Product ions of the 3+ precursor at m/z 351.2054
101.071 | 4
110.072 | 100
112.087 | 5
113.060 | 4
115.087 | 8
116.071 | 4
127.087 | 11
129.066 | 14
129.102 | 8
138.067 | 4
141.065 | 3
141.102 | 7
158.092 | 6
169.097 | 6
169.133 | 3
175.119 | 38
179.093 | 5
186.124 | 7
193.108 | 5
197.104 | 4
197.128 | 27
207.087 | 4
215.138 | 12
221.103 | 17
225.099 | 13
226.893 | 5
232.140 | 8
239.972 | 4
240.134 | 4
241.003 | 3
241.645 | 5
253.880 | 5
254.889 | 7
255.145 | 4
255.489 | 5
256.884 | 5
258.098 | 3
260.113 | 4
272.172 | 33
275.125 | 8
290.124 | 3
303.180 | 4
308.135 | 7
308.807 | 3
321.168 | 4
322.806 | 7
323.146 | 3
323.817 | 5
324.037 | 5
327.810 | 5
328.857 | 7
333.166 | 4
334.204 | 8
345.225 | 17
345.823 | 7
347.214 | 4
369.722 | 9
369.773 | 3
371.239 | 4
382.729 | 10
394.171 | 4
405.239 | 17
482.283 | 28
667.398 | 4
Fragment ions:
175.119,y1 +R
345.225,y3 +GI
482.283,y4 +H
241.645,y4²⁺
667.398,y5 +K(cam)
334.204,y5²⁺
369.722,y6²⁺ +A
405.239,y7²⁺ +A
158.092,y1-NH3
215.138,a2
110.072,imm(H)
112.087,imm(R-NH3)
Best candidate: EIAAK(cam)HGIR
ID confidence: 90%
Error: +0.9 ppm; Cleavages seen: 6 of 8; Observed mass: 1050.594 Da

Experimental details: Peptides were generated by digestion with trypsin. The mass spectrometer used was Q Exactive HF, with HCD as the fragmentation method.